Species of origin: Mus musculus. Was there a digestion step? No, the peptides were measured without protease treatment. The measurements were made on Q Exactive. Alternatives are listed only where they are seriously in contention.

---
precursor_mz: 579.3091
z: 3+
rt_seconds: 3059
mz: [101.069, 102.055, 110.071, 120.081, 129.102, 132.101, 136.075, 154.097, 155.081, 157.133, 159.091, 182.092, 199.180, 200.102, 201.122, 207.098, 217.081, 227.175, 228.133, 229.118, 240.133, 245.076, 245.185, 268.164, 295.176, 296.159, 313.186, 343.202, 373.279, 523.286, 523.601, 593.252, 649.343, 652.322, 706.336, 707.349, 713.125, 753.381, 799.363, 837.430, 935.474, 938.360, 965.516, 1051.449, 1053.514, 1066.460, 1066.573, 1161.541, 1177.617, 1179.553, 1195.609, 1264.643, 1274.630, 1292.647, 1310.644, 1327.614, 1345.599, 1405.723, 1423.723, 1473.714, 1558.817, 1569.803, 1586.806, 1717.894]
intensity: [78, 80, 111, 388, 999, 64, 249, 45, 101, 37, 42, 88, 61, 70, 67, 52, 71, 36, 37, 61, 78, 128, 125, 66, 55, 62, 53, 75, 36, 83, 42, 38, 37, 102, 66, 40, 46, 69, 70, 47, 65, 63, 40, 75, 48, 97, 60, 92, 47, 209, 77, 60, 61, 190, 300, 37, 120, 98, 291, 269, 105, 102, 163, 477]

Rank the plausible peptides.
QAILDETKGDYEKIL
Estimated probability: 99%

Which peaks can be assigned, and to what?
y1 at 132.10, y2 at 245.19, y3 at 373.28, y7 at 837.43, y9 at 1066.57, y10 at 1195.61, y11 at 1310.64, y12 at 1423.72, b2 at 200.10, b3 at 313.19, y2-H2O at 227.18, y12-H2O at 1405.72, b2-H2O at 182.09, b3-H2O at 295.18, b3-NH3 at 296.16, b5-H2O at 523.29, b6-H2O at 652.32, b7-H2O at 753.38, b10-H2O at 1053.51, b13-H2O at 1473.71, b14-H2O at 1586.81, a1 at 101.07, Imm-E at 102.06, Imm-Y at 136.08

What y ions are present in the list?
y1, y2, y3, y7, y9, y10, y11 and y12.

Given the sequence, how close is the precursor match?
theoretical_mz=579.3086; error=+0.9 ppm.

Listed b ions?
b2 and b3.

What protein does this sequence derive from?
Annexin A1 (Anxa1, P10107), residues 325 to 339.